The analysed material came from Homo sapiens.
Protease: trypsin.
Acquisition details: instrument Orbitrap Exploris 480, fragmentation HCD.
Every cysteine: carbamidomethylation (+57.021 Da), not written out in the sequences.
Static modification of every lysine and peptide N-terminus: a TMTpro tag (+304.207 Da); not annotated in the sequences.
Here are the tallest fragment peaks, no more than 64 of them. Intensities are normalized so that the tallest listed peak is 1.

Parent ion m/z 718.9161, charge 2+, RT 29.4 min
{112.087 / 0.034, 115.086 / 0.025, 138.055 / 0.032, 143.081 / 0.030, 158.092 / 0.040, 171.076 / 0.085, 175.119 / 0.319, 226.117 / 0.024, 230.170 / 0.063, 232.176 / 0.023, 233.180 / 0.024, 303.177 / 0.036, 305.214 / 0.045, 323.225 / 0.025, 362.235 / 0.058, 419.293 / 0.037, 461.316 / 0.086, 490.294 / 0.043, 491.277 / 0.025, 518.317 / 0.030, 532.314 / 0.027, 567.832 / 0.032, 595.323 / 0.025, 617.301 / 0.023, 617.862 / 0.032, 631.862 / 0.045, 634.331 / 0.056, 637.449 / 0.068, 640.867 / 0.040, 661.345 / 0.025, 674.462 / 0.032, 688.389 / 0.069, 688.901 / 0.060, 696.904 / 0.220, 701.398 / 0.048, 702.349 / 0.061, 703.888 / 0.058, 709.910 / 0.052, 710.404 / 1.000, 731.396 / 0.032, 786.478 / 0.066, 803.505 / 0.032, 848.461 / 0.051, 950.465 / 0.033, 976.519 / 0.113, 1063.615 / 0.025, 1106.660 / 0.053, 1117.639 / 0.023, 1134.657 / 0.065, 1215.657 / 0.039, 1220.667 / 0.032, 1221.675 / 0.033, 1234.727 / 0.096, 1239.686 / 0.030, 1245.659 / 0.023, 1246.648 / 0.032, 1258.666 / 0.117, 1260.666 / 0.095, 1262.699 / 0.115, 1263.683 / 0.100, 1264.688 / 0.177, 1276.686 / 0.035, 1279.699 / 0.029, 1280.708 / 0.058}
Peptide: RQLTPYAQR (0.98)
PTMs: only the fixed ones; Molecular formula: C57[13C]7H106N18[15N]2O17; Error: -3.1 ppm; Bonds covered: 6 of 8; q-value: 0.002; Precursor neutral mass: 1435.818 Da; Stretches of unproven order: L3-T4, P5-Y6
Marked peaks:
112.087	imm(R-NH3)
158.092	y1-NH3+
175.119	y1+
303.177	y2+
305.214	tag ion
461.316	b1+
532.314	b6++
567.832	b7++
617.301	y5-NH3+
631.862	b8++
634.331	y5+
674.462	a3+
709.910	precursor-H2O++
710.404	precursor-NH3++
786.478	b4-NH3+
803.505	b4+
848.461	y7+
976.519	y8+
1063.615	b6+
1106.660	a7+
1117.639	b7-NH3+
1134.657	b7+